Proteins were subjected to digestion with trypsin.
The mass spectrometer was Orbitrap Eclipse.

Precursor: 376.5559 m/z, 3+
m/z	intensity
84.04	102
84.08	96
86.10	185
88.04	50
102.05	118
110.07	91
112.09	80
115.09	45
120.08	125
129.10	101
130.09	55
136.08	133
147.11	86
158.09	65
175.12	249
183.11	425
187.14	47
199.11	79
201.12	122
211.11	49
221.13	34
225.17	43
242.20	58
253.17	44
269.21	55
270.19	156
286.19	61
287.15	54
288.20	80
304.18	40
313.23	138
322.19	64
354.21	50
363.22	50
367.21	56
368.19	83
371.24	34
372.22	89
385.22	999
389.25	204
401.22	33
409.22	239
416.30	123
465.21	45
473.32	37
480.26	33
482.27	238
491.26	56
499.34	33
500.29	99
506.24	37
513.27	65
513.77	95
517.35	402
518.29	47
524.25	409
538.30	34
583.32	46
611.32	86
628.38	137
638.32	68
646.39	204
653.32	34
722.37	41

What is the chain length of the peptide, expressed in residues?
It contains 9 residues.

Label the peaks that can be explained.
imm(E-18) (84.04), imm(K-17) (84.08), imm(L/I) (86.10), imm(D) (88.04), imm(E) (102.05), imm(R-17) (112.09), y1-18 (129.10), y1-17 (130.09), y1 (147.11), a2 (242.20), b2-17 (253.17), b2 (270.19), y2-17 (286.19), y6-18^2 (363.22), b3-18 (367.21), b3-17 (368.19), internal-TLR (371.24), y6^2 (372.22), b3 (385.22), y3 (416.30), b4 (482.27), y4-18 (499.34), internal-ETLR (500.29), y4 (517.35), y5-18 (628.38), y5 (646.39)

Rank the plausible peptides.
RLDPETLRK (confidence 0.99)

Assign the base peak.
m/z 385.22 is labelled b3, which refers to the first 3 residues (RLD), charge 1+.